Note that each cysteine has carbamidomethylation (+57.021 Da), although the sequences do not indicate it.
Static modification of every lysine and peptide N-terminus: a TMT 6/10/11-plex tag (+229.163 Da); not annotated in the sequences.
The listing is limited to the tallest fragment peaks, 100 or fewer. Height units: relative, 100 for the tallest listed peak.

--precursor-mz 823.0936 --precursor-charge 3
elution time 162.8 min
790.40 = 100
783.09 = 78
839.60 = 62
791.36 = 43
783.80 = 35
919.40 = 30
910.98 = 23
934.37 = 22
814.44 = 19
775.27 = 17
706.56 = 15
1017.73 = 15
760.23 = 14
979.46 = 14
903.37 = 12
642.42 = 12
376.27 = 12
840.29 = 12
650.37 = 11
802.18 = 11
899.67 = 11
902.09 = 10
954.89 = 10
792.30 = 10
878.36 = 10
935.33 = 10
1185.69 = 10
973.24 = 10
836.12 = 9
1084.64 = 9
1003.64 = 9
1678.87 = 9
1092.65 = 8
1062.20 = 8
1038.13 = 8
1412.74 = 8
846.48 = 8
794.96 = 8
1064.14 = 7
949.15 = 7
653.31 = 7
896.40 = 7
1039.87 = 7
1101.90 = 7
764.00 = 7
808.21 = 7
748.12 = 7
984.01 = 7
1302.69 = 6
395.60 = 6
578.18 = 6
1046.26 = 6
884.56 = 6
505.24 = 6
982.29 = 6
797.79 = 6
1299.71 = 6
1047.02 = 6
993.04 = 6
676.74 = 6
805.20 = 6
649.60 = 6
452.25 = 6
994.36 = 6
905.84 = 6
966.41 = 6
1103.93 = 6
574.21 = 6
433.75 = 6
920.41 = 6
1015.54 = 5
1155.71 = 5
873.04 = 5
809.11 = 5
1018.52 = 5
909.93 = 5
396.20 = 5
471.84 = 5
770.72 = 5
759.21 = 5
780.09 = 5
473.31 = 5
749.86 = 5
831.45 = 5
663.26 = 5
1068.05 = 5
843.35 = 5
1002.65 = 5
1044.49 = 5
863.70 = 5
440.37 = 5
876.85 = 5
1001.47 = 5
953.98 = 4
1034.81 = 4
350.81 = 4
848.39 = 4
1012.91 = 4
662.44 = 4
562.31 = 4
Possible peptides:
* TDCLSLPSFENAIPMGEK [0.85]
* HYTTGLTLMDILDTDGDK [0.10]
Monoisotopic mass: 2466.2540 Da
Precursor mass error: +2.0 ppm
Matched intensity: 37%
Backbone bonds with an ion: 7 of 17
Peak labels for the first candidate:
376.27: y1
505.24: y2
562.31: y3
578.18: a3
775.27: y12^2
783.09: b12^2
790.40: y5
791.36: y5 iso1
831.45: y13^2
839.60: b13^2
903.37: y6
919.40: b6
920.41: b6 iso1
973.24: b16-18^2

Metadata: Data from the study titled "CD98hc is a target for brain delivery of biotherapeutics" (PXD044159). The material is from Homo sapiens. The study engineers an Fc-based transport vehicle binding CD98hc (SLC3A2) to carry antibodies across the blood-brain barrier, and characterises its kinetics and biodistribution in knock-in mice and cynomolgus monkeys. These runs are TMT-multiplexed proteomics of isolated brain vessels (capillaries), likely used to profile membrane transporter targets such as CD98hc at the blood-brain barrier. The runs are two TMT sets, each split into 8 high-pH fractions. Proteolysis: trypsin. The instrument in this experiment was Orbitrap Fusion; ions were fragmented by CID. The fragment scans are low resolution (about ±0.5 m/z).